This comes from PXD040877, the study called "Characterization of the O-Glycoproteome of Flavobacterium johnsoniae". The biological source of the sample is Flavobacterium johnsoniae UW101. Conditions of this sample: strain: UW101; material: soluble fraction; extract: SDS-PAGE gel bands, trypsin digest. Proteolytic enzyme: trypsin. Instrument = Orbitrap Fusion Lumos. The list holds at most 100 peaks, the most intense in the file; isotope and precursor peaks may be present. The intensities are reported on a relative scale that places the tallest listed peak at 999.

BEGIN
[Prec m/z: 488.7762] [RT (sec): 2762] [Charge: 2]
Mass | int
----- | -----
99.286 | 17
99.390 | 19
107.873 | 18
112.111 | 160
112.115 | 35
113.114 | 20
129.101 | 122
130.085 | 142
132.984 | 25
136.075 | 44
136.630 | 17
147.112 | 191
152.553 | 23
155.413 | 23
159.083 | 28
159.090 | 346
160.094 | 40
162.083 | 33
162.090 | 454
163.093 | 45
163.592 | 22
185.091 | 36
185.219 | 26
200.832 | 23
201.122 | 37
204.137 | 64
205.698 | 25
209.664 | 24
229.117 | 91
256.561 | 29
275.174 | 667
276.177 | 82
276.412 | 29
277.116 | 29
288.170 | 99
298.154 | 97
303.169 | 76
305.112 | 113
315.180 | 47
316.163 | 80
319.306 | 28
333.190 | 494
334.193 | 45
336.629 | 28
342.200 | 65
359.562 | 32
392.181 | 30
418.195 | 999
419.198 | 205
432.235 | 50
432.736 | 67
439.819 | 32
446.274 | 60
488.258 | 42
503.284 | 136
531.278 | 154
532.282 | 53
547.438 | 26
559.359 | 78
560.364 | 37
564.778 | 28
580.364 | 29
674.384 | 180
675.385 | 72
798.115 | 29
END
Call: (+26)-LYDLIWK (0.90)
Modifications: an acetaldehyde adduct on the N-terminus; Calculated monoisotopic mass: 975.5430 Da; Explained intensity: 73%; Bond coverage: 5 of 6; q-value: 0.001; Species: Flavobacterium johnsoniae; Precursor neutral mass: 975.538 Da
Marked peaks:
147.112	y1
333.190	y2
446.274	y3
559.359	y4
674.384	y5
303.169	b2
418.195	b3
531.278	b4
129.101	y1-H2O
130.085	y1-NH3
315.180	y2-H2O
316.163	y2-NH3
112.111	a1
275.174	a2
503.284	a4
201.122	internal DL-CO
229.117	internal DL
342.200	internal DLI
392.181	internal YDL
136.075	immonium Y
159.090	immonium W
113.114	a1 iso1
160.094	immonium W iso1
276.177	a2 iso1
334.193	y2 iso1
419.198	b3 iso1
532.282	b4 iso1
560.364	y4 iso1
675.385	y5 iso1